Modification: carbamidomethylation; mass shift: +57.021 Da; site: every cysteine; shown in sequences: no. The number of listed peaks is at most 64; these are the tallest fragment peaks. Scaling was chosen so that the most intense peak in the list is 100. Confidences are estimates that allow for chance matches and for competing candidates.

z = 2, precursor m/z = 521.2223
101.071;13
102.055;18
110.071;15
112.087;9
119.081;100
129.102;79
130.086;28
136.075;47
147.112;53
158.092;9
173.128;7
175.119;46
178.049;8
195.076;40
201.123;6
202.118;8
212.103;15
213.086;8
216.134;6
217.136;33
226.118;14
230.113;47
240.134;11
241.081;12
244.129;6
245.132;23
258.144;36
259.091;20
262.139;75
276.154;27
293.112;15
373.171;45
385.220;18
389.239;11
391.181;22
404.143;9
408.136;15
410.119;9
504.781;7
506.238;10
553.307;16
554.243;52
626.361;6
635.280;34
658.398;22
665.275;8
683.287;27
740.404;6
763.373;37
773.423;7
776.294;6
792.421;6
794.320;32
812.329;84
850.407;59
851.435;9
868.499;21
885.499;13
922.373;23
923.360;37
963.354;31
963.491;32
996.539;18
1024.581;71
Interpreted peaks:
- y1 +K, 147.112
- y2 +D, 262.139
- y3 +E, 391.181
- y4 +Y, 554.243
- y5 +E, 683.287
- y6 +E, 812.329
- b2 +TQ, 230.113
- y1-18, 129.102
- y1-17, 130.086
- y2-18, 244.129
- y3-18, 373.171
- y5-18, 665.275
- y6-18, 794.320
- y7-18, 922.373
- y7-17, 923.360
- b2-18, 212.103
- b2-17, 213.086
- a2, 202.118
- internal YED, 408.136
- immonium Q, 101.071
- immonium E, 102.055
- immonium Y, 136.075
ID: TQEEYEDK
Probability correct: 99%
Mass error: +0.2 ppm
Intensity explained: 45%
Backbone bonds with an ion: 6 of 7
Protein's organism: Homo sapiens
Measured neutral mass: 1040.430 Da

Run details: The sample was prepared from Homo sapiens. The sample: strain: peripheral blood mononuclear cells; material: whole cell lysate; extract: affinity pull-down on immobilised UNC0965 (biotinylated UNC0638). The protein sample was treated with trypsin for digestion. Acquired on Q Exactive. Fragment m/z values are singly charged equivalents where a charge could be assigned, and as recorded otherwise.